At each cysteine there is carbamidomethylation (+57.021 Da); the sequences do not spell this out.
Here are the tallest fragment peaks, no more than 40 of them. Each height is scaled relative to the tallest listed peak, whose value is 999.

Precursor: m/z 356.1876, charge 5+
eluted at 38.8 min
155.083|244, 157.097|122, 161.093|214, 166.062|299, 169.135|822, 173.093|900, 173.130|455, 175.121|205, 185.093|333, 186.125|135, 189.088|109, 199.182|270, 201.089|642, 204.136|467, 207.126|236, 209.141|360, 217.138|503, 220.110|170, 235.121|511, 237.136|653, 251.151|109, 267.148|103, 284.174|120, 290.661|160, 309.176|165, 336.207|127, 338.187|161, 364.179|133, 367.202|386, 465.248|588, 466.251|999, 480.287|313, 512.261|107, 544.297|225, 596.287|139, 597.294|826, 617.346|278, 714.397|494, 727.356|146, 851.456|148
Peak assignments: a2 173.093; b2 201.089; y6 714.397; y2 204.136; y3 367.202; y4 480.287; y5 617.346; y9^2 544.297; y5^2 309.176; int. TVH 338.187; y7 851.456; y2-H2O 186.125; int. VHV 336.207
Best candidate: AETTSTVHVHPHLYGK
Confidence in the match: 0.99
Calculated monoisotopic mass: 1775.8955 Da
Error: +3.4 ppm
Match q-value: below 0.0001
Measured neutral mass: 1775.902 Da

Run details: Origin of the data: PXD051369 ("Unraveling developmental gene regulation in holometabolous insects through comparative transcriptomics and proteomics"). The sample originates from Bombyx mori. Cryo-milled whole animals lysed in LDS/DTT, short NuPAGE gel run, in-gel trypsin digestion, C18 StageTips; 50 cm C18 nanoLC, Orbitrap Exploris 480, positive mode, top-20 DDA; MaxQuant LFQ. The sample: material: whole animal; time: egg, freshly laid (white); stage: egg. The enzyme used for digestion was trypsin. Recorded with HCD fragmentation (instrument: Orbitrap Exploris 480).